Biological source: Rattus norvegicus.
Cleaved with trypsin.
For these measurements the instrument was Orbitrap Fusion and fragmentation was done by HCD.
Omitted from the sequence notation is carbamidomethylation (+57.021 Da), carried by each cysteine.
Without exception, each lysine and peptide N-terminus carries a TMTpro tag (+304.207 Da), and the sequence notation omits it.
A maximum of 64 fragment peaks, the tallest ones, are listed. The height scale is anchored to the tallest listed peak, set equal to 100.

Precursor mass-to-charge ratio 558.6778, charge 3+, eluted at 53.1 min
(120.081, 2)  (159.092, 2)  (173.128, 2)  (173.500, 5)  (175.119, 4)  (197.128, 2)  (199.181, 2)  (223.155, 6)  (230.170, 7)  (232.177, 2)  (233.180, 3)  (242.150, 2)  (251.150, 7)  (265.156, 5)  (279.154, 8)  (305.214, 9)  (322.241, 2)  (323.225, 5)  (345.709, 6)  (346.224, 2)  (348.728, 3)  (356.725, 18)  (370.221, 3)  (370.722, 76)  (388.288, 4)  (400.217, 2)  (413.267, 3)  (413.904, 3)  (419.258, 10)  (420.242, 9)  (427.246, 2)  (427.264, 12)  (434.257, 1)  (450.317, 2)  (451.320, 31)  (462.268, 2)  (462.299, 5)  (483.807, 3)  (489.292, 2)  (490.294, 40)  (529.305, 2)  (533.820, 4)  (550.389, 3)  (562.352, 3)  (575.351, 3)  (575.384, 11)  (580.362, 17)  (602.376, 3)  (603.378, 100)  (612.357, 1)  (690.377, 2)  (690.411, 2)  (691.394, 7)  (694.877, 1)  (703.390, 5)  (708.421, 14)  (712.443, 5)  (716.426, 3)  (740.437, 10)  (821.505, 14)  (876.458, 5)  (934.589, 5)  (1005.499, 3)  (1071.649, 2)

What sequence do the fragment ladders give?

With m/z 558.6778 and charge 3+, the precursor has a neutral mass of 1673.012 Da.

y ions, from the C-terminus, starting at water plus a proton (19.018):
y1 451.320: +432.302 = K(+304.21)
y2 580.362: +129.042 = E
y3 708.421: +128.059 = Q
y4 821.505: +113.084 = L/I
y5 934.589: +113.084 = L/I
y6 1071.649: +137.060 = H
From the last y ion to the whole peptide (MH+): 602.37 = a gap (residues unknown)

b series from the N-terminal end, starting value H+ (1.007):
b1 419.258: +418.251 = N with the terminal +304.21
b2 490.294: +71.036 = A
b3 603.378: +113.084 = L/I
b4 740.437: +137.059 = H

matched_peptide = NALHLLQEK; calculated_mass = 1673.012 Da. These steps cannot tell L from I.

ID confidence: 0.99
Peak assignments: y1+ (451.320) | y2+ (580.362) | y3+ (708.421) | y4+ (821.505) | y5+ (934.589) | y6+ (1071.649) | b1+ (419.258) | b2+ (490.294) | b3+ (603.378) | b4+ (740.437) | b4++ (370.722) | b5++ (427.264) | b6++ (483.807) | b8++ (612.357) | y2-H2O+ (562.352) | y3-H2O+ (690.411) | y3-NH3+ (691.394) | y3-H2O++ (345.709) | a2+ (462.299) | a3+ (575.384) | a4+ (712.443) | int LH-CO (223.155) | int LQ (242.150) | int LH (251.150) | cleaved tag (305.214)